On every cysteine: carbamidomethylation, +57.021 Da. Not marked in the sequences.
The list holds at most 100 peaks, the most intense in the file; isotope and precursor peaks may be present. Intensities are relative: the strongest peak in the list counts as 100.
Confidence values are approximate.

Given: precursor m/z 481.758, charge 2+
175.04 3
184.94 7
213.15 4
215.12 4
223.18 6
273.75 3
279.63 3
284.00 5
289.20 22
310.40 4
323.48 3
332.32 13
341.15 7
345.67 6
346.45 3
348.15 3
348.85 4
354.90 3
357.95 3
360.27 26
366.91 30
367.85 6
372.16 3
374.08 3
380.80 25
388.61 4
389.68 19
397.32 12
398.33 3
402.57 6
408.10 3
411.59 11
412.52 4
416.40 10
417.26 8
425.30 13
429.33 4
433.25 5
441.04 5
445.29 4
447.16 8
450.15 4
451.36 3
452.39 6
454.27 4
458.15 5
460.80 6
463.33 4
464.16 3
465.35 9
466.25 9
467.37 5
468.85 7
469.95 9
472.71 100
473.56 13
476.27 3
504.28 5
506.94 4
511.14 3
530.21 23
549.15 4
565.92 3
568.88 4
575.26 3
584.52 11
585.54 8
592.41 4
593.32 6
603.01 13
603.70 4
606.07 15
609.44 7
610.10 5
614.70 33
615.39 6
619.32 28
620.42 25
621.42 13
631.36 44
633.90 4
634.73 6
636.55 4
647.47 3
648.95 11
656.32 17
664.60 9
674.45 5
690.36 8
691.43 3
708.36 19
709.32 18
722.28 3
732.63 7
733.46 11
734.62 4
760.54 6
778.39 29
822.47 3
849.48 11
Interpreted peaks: 215.12 y2-NH3 | 289.20 y3 | 332.32 b3 | 360.27 y4 | 389.68 y8 2+ | 425.30 y9 2+ | 433.25 b4 | 472.71 p-H2O 2+ | 530.21 y6 | 631.36 y7 | 656.32 b7-H2O | 674.45 b7 | 778.39 y8 | 849.48 y9
Leading candidate: IAM(+15.99)TGLAGGR (very strong)
Explained intensity: 35%
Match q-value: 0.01
From protein: Acyl-CoA dehydrogenase (acdA_1, A0A136WBL6)
Residues the ladder does not order: G5-L6, G8-R10

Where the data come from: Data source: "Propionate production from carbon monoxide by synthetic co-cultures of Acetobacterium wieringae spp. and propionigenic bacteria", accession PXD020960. The study's record names Acetobacterium wieringae and Anaerotignum neopropionicum DSM 3847. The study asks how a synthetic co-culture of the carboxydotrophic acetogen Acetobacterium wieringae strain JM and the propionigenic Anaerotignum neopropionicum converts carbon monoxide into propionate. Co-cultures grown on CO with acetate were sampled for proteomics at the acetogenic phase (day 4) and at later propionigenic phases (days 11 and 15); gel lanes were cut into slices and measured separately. enzyme=trypsin. Acquisition: CID on LTQ Orbitrap. MS2 resolution: low (0.5 m/z tolerance).